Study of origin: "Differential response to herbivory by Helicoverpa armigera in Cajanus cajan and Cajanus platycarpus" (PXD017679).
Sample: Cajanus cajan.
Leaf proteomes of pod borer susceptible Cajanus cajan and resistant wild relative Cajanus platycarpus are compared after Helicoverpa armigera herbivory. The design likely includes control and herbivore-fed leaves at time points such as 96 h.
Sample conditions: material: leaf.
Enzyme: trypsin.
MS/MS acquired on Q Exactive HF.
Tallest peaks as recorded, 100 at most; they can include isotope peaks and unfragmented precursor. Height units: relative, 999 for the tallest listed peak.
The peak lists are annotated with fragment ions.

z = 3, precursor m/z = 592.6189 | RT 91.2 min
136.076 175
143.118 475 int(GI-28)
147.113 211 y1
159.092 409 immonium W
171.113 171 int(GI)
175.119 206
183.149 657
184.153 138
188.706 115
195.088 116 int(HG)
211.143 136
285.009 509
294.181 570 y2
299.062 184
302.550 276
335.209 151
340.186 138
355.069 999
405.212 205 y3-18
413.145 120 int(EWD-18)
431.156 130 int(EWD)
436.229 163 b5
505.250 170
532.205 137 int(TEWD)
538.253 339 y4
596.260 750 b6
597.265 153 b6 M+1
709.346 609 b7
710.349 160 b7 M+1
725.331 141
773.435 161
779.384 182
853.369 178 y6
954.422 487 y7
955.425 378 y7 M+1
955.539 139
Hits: {"GAHGIC(cam)ILTEWDEFK": 0.99}
Calculated monoisotopic mass: 1774.8349 Da
Precursor mass error: +0.0 ppm
Explained intensity: 56%
Backbone bonds with an ion: 8 of 14
Protein match: UDP-glucose 6-dehydrogenase (KK1_001673, A0A151SL40)
Protein's organism: Cajanus cajan